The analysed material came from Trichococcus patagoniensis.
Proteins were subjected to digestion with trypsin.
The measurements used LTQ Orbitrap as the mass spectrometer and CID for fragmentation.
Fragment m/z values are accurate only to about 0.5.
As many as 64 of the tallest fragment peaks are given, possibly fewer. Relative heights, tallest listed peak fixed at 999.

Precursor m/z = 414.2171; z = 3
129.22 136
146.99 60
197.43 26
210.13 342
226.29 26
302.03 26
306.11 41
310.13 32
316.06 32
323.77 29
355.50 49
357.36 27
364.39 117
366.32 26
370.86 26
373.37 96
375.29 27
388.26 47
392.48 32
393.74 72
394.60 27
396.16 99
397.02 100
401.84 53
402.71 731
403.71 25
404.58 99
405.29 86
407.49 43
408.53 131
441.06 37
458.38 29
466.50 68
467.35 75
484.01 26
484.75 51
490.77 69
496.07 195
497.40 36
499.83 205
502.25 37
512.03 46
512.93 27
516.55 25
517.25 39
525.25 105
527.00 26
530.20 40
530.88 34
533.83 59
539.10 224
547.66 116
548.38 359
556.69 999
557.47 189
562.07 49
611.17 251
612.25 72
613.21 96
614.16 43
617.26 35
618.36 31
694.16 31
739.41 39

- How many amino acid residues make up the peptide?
  Length: 10 residues.

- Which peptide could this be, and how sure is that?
  1. KNGTTKDWYK	firm, 99%

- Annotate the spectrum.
  129.22 [y1-18] | 310.13 [y2] | 364.39 [b7-18^2+] | 373.37 [b7^2+] | 408.53 [precursor-18^3+] | 496.07 [y3] | 499.83 [y8^2+] | 502.25 [b5] | 539.10 [b9-18^2+ or b9-17^2+] | 547.66 [b9^2+ or y9-18^2+] | 556.69 [y9^2+] | 611.17 [y4] | 612.25 [y4 iso1] | 739.41 [y5]

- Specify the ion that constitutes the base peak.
  m/z 556.69 represents y9^2+, namely the last 9 residues (NGTTKDWYK), charge 2+.

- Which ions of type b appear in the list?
  b5 and b7.

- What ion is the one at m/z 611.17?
  The m/z 611.17 peak is y4, meaning the last 4 residues (DWYK), charge 1+.

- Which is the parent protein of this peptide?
  Uncharacterized protein (C8U37_102147, A0A2T5IQE3), residues 328 to 337.